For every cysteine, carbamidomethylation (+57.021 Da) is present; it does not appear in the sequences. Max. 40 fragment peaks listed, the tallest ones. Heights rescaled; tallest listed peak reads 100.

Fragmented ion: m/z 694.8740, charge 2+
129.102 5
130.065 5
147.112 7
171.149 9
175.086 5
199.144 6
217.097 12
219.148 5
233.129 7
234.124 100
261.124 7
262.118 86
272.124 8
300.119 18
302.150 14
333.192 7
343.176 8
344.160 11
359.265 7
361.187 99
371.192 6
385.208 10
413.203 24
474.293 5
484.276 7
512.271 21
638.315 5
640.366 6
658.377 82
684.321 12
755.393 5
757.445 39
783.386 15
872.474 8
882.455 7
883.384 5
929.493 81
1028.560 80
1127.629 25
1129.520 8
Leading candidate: NFVVGDVPSDLVK, probability 99%
Elemental formula: C63H101N15O20 | Calculated mass: 1387.7347 Da | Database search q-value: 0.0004 | Protein's organism: Flavobacterium johnsoniae | Precursor neutral mass: 1387.733 Da | Cleavage: one end was not made by the enzyme | Order not shown by the fragments: N1-F2, P8-S9, L11-V12
What each peak is: 129.102 is y1-H2O; 147.112 is y1; 171.149 is VV-CO internal; 199.144 is VV internal; 234.124 is a2; 262.118 is b2; 272.124 is VGD internal; 300.119 is PSD internal; 333.192 is a3; 343.176 is b3-H2O; 344.160 is b3-NH3; 359.265 is y3; 361.187 is b3; 371.192 is VVGD internal; 413.203 is PSDL internal; 474.293 is y4; 512.271 is PSDLV internal; 640.366 is y6-H2O; 658.377 is y6; 757.445 is y7; 872.474 is y8; 929.493 is y9; 1028.560 is y10; 1127.629 is y11

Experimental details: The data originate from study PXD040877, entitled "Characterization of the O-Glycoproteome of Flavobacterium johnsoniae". The sample is from Flavobacterium johnsoniae UW101. Conditions of this sample: strain: UW101; extract: SDS-PAGE gel bands, trypsin digest. For digestion, trypsin was used. The data come from Orbitrap Fusion Lumos.